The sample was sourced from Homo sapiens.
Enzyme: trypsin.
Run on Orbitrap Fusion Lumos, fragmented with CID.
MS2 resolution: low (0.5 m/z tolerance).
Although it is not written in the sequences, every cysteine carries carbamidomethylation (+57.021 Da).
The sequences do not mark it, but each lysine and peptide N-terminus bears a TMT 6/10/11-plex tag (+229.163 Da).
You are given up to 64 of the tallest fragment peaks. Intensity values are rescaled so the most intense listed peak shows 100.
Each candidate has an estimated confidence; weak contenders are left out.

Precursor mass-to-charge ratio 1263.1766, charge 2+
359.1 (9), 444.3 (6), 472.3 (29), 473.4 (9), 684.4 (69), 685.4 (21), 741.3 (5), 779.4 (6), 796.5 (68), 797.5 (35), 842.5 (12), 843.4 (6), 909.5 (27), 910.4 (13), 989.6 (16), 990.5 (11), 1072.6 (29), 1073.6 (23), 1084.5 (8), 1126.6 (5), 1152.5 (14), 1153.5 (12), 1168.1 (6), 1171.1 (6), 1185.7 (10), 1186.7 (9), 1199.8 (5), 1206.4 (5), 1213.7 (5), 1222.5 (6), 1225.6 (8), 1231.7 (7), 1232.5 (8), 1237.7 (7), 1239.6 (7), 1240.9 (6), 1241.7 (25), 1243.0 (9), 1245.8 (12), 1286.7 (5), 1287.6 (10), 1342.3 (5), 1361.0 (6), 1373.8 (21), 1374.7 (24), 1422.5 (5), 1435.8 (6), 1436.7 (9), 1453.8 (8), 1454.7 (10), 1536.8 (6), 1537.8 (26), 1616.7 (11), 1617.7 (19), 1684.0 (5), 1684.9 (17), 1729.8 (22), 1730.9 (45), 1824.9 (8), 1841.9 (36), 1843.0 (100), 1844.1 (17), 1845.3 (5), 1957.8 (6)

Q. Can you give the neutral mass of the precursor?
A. Evaluating 2 × (m/z − 1.00728) gives 2524.339 Da.

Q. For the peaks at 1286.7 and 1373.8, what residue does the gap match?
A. Taking the difference yields 87.1, in agreement with serine (S), residue mass 87.0.

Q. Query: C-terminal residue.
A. It is arginine (R).

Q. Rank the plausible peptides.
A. ELPDGTFYSTLYLPINSPLR (0.99)

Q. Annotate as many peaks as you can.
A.
359.1	b1
444.3	a2
472.3	b2 or y4
684.4	b4
685.4	b4 iso1
741.3	b5
779.4	y7-NH3
796.5	y7
797.5	y7 iso1
842.5	b6
843.4	b6 iso1
909.5	y8
910.4	y8 iso1
989.6	b7
990.5	b7 iso1
1072.6	y9
1073.6	y9 iso1
1152.5	b8
1153.5	b8 iso1
1185.7	y10
1186.7	y10 iso1
1239.6	b9
1286.7	y11
1373.8	y12
1435.8	b11-H2O
1453.8	b11
1536.8	y13
1616.7	b12
1684.0	y14
1729.8	b13
1824.9	y16-NH3
1841.9	y16

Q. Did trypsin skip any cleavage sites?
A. No missed cleavages.

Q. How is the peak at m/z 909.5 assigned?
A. m/z 909.5 is y8: the last 8 residues (LPINSPLR), charge 1+.